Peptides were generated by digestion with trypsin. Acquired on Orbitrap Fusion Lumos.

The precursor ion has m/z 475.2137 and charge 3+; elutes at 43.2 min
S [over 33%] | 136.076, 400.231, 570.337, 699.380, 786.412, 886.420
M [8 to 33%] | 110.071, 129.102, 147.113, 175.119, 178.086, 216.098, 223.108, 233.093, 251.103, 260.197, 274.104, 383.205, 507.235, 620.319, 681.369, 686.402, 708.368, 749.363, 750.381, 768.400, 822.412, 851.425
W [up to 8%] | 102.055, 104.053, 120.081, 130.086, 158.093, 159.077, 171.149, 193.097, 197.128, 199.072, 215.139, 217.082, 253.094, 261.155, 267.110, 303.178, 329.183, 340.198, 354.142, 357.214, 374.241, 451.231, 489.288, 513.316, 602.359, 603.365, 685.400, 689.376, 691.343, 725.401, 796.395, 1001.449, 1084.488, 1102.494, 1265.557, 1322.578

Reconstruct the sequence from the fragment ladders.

The precursor at m/z 475.2137, charge 3+, has a neutral mass of 1422.619 Da.

The y ions, taken from the C-terminus, build up from water plus a proton (19.018):
y1 175.119: +156.101 = R
y? 507.235: +332.116 = an unread stretch
y? 620.319: +113.084 = L/I
y? 749.363: +129.044 = E
y? 886.420: +137.057 = H
y? 1001.449: +115.029 = D
y? 1102.494: +101.045 = T
y? 1265.557: +163.063 = Y
y? 1322.578: +57.021 = G
Last y -> MH+ (whole peptide): 101.05 = T

These singly charged ions give only part of the sequence: TGYTDHEL[332.116]R. Any L could be I.

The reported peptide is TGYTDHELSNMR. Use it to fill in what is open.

- SNM: calculated 332.115, observed 332.116
Peptide mass: 1422.620 Da (calculated).

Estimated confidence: 99%
Fragment ions: 102.055 -> imm(E), 104.053 -> imm(M), 110.071 -> imm(H), 136.076 -> imm(Y), 158.093 -> y1-NH3, 159.077 -> b2, 175.119 -> y1, 354.142 -> int. TDH, 507.235 -> y4, 620.319 -> y5, 749.363 -> y6, 886.420 -> y7, 1001.449 -> y8, 1084.488 -> y9-H2O, 1102.494 -> y9, 1265.557 -> y10, 1322.578 -> y11
Likely co-fragmented peptide: YSEGLPGAR (2+), giving 251.103 -> b2, 303.178 -> y3, 400.231 -> y4, 513.316 -> y5, 570.337 -> y6, 699.380 -> y7, 786.412 -> y8